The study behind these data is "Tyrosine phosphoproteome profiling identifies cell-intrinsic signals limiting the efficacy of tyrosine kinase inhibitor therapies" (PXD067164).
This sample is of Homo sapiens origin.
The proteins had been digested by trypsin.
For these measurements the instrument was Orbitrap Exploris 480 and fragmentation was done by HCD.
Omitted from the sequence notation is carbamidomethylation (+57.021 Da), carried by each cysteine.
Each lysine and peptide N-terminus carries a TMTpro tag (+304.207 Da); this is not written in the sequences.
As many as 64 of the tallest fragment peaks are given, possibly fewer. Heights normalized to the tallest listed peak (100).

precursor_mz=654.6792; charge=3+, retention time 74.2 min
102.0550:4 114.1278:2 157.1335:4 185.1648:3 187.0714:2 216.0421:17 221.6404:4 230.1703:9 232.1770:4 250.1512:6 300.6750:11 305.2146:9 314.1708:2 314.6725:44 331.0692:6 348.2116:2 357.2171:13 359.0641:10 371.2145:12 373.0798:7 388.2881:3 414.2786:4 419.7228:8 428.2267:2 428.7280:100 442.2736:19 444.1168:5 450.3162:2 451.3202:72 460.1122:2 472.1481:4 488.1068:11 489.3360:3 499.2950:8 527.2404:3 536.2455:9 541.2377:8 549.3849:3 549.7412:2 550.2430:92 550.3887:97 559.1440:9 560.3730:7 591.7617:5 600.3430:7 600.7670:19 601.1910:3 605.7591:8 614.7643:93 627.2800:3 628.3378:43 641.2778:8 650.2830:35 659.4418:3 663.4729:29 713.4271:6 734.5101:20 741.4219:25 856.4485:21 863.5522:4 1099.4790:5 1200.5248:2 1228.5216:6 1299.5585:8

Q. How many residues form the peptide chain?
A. Residue count: 11.

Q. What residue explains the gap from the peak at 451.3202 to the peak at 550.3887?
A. A difference of 99.0685 is observed; it matches valine (V), residue mass 99.0684.

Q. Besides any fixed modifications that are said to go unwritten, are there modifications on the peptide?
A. Yep: phosphorylation on Y6.

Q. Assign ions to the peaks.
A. y1 +K = 451.32, y2 +V = 550.39, y3 +I = 663.47, y4 +A = 734.51, y5 +E = 863.55, b1 +H = 442.27, b1 2+ = 221.64, b2 +G = 499.30, b2 2+ = 250.15, b3 +E = 628.34, b3 2+ = 314.67, b4 +I = 741.42, b4 2+ = 371.21, b5 +D = 856.45, b5 2+ = 428.73, b6 +Y(+79.97) = 1099.48, b6 2+ = 550.24, b7 +E = 1228.52, b7 2+ = 614.76, b8 +A = 1299.56, b8 2+ = 650.28, b5-H2O 2+ = 419.72, b6-H2O 2+ = 541.24, b7-H2O 2+ = 605.76, b8-H2O 2+ = 641.28, a1 = 414.28, a3 = 600.34, a4 = 713.43, a7 = 1200.52, int GE = 187.07, int EAI = 314.17, int DY(+79.97)-CO = 331.07, int DY(+79.97) = 359.06, int Y(+79.97)E = 373.08, int Y(+79.97)EA = 444.12, int IDY(+79.97) = 472.15, int DY(+79.97)E = 488.11, int DY(+79.97)EA = 559.14, int EIDY(+79.97) = 601.19, Imm-E = 102.06, Imm-Y(ph) = 216.04, whole tag = 305.21

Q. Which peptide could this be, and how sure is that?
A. HGEIDY(+79.97)EAIVK (99%)

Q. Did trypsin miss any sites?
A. Missed sites: 0.

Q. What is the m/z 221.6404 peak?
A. m/z 221.6404, ion b1 2+, the first residue (H), charge 2+.

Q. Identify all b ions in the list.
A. b1, b2, b3, b4, b5, b6, b7 and b8.

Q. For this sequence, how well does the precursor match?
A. The m/z calculates to 654.6792, so the error is +0.1 ppm.